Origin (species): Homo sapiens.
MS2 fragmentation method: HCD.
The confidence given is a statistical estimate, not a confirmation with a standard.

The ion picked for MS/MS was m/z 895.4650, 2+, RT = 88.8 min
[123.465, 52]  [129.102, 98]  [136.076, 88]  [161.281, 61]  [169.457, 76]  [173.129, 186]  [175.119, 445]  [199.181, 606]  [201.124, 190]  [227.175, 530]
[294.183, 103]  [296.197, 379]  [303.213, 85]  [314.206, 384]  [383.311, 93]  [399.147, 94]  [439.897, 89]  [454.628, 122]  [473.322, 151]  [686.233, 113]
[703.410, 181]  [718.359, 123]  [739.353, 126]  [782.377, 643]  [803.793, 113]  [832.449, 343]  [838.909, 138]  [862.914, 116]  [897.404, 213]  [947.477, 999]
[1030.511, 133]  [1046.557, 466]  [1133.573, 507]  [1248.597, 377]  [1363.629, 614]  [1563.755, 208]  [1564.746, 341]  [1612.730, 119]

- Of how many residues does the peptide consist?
  It has 16 residues.

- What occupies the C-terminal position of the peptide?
  R, arginine.

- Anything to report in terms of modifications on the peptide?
  Nope.

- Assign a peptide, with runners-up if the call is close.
  LLSLDDSVDETEAVKR
P(correct): 0.99
Other contenders: n/a

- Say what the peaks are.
  947.477 → y8
782.377 → y14^2+
1363.629 → y12
199.181 → a2
227.175 → b2
1133.573 → y10
1046.557 → y9
175.119 → y1
314.206 → b3
296.197 → b3-18
1248.597 → y11
832.449 → y7
1564.746 → y14 isotope
1563.755 → y14
201.124 → int. LS
173.129 → int. LS-28
703.410 → y6
473.322 → y4
838.909 → y15^2+
303.213 → y2

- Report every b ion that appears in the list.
  b2 and b3.

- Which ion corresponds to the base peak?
  Assignment for m/z 947.477: y8, i.e. the last 8 residues (DETEAVKR), charge 1+.

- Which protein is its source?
  Serrate RNA effector molecule homolog (SRRT, Q9BXP5), residues 156 to 171.

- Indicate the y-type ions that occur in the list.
  y1, y2, y4, y6, y7, y8, y9, y10, y11, y12, y14 and y15.